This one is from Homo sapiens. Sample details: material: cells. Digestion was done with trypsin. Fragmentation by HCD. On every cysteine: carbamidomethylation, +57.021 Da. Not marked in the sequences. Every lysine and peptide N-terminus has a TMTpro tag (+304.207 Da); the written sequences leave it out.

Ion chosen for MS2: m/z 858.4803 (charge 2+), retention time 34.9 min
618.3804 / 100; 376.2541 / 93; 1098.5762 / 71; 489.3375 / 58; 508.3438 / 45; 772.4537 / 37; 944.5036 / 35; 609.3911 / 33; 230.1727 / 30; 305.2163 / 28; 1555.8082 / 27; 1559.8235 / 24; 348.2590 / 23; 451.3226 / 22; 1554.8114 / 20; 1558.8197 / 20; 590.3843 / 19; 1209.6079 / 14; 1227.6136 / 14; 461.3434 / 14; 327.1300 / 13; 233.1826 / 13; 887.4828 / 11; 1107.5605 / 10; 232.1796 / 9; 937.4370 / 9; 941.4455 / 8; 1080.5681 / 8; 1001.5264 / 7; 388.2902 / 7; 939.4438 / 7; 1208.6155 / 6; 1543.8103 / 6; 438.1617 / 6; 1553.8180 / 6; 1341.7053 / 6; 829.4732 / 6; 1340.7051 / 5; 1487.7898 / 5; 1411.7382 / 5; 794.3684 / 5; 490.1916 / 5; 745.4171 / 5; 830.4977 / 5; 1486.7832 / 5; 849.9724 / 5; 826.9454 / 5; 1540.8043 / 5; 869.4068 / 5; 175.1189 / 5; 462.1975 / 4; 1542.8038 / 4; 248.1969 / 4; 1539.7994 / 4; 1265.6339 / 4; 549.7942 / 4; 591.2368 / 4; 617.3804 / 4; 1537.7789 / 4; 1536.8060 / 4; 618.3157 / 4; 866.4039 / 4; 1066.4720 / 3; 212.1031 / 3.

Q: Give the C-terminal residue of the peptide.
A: K = lysine.

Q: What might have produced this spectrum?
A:
1. AIEPNDYTGK, 99%

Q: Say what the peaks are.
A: 451.3226 (y1) | 508.3438 (y2) | 609.3911 (y3) | 772.4537 (y4) | 887.4828 (y5) | 1001.5264 (y6) | 1098.5762 (y7) | 549.7942 (y7^2) | 1227.6136 (y8) | 1340.7051 (y9) | 376.2541 (b1) | 489.3375 (b2) | 618.3804 (b3) | 829.4732 (b5) | 944.5036 (b6) | 1107.5605 (b7) | 1208.6155 (b8) | 1265.6339 (b9) | 1080.5681 (y7-18) | 1209.6079 (y8-18) | 348.2590 (a1) | 461.3434 (a2) | 590.3843 (a3) | 849.9724 (parent-17^2) | 212.1031 (int(PN)) | 327.1300 (int(PND)) | 490.1916 (int(PNDY)) | 305.2163 (tag ion) | 1341.7053 (y9 iso1)

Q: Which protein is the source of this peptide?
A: Gamma-glutamylcyclotransferase (GGCT, O75223), residues 162 to 171.

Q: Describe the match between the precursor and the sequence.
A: m/z (calc) = 858.4766; error = +4.3 ppm.

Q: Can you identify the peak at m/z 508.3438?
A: What appears at m/z 508.3438 is y2, namely the last 2 residues (GK), charge 1+.